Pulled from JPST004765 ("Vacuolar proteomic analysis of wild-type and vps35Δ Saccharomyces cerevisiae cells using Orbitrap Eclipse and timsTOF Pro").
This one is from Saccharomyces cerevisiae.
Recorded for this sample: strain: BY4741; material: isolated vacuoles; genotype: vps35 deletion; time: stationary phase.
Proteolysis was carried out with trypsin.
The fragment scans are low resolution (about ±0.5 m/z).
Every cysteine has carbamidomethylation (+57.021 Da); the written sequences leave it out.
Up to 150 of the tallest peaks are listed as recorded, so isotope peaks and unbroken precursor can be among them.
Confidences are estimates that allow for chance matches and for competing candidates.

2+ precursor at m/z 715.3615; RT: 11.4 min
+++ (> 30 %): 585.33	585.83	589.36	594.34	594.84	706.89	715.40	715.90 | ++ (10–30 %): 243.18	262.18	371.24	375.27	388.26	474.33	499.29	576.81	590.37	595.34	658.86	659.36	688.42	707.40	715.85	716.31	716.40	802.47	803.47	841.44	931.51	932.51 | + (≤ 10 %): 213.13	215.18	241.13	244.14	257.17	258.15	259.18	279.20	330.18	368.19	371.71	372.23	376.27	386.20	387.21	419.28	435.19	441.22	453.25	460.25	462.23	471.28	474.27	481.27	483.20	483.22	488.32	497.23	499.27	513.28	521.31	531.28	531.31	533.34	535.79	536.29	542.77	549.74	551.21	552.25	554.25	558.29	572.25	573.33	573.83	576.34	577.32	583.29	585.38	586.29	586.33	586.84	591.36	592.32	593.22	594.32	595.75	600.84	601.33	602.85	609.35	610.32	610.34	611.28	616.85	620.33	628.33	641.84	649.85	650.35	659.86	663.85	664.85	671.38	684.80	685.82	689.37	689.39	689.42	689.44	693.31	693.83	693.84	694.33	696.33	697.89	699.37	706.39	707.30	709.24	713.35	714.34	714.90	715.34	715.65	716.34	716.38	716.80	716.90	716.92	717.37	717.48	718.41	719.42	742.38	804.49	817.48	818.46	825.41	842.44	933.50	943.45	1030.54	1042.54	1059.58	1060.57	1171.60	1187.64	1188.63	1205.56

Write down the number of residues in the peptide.
Length: 12 residues.

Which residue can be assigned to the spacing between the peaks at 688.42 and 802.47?
Delta = 114.05; match: asparagine (N) (residue mass 114.04).

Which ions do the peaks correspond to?
262.18 y2 +DK, 375.27 y3 +I, 474.33 y4 +V, 589.36 y5 +D, 688.42 y6 +V, 802.47 y7 +N, 931.51 y8 +E, 1059.58 y9 +Q, 1187.64 y10 +Q, 594.34 y10^2, 658.86 y11^2 +E, 243.18 b2 +IE, 371.24 b3 +Q, 499.29 b4 +Q, 628.33 b5 +E, 742.38 b6 +N, 841.44 b7 +V, 671.38 y6-NH3, 1042.54 y9-NH3, 481.27 b4-H2O, 215.18 a2, 471.28 a4, 706.39 precursor-H2O^2, 376.27 y3+i, 590.37 y5+i, 689.37 y6+i, 842.44 b7+i, 932.51 y8+i

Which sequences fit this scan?
#1 IEQQENVDVIDK 99%